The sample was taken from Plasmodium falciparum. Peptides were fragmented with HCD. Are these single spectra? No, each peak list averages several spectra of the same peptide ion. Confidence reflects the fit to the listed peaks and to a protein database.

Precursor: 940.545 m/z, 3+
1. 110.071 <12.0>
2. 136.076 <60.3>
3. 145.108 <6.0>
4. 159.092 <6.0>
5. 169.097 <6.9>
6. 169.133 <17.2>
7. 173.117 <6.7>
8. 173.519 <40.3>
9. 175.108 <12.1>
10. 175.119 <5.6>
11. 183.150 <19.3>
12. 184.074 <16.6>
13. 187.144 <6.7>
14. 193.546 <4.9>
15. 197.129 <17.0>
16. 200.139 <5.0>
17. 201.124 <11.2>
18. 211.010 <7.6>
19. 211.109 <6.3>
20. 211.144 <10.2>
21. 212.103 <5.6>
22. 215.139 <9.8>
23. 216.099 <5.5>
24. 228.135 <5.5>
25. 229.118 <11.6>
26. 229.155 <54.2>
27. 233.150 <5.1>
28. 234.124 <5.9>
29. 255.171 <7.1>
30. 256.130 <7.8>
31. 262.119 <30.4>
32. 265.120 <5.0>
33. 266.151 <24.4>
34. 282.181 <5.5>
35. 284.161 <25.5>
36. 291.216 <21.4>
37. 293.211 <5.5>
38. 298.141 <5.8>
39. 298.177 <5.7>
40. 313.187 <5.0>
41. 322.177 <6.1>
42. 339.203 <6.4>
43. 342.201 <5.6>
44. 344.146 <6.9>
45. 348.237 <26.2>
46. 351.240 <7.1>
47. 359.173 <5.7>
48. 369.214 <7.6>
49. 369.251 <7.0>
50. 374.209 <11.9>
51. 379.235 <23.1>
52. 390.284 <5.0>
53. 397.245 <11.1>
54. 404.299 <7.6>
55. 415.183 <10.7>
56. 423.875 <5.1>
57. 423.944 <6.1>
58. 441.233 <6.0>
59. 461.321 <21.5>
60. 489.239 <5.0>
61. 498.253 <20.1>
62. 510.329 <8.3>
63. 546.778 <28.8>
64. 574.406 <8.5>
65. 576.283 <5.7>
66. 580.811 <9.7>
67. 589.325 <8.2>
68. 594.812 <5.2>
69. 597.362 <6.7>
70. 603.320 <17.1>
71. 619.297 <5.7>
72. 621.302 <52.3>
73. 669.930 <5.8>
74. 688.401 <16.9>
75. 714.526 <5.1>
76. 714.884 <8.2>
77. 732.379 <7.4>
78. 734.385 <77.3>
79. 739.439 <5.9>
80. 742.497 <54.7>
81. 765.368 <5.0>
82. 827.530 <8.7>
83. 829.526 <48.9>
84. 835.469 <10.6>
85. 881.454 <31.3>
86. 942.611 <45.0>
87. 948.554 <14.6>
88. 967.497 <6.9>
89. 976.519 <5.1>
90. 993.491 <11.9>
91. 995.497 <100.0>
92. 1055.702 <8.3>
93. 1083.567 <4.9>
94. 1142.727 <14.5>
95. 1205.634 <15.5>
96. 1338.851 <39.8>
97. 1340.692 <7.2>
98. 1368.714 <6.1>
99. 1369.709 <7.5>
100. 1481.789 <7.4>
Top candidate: [+144.1021]-EEFAIFNPLYIPVSIISPAIIGK[+144.1021] (confidence 99%)
Share of listed intensity explained: 61%
Stretches of unproven order: E1-A4, P8-L9, Y10-I11, P12-V13, P18-A19
Peak assignments:
- 136.076: immonium Y
- 145.108: intact tag
- 169.097: internal-PA
- 169.133: internal-PV-CO
- 183.150: internal-PL-CO
- 197.129: internal-PV
- 201.124: internal-SI
- 211.144: internal-PL
- 212.103: internal-NP
- 234.124: internal-FN-CO
- 256.130: internal-SPA
- 262.119: internal-FN
- 266.151: internal-PVS-H2O
- 282.181: internal-PAI
- 284.161: internal-PVS
- 291.216: y1
- 298.177: internal-ISP
- 348.237: y2
- 359.173: internal-FNP
- 369.214: internal-ISPA
- 374.209: internal-PLY
- 397.245: internal-IPVS
- 461.321: y3
- 510.329: internal-PVSII
- 574.406: y4
- 597.362: internal-PVSIIS
- 621.302: b4
- 669.930: y12^2
- 734.385: b5
- 742.497: y6
- 829.526: y7
- 881.454: b6
- 942.611: y8
- 967.497: a7
- 995.497: b7
- 1055.702: y9
- 1142.727: y10
- 1205.634: b9
- 1338.851: y12
- 1481.789: b11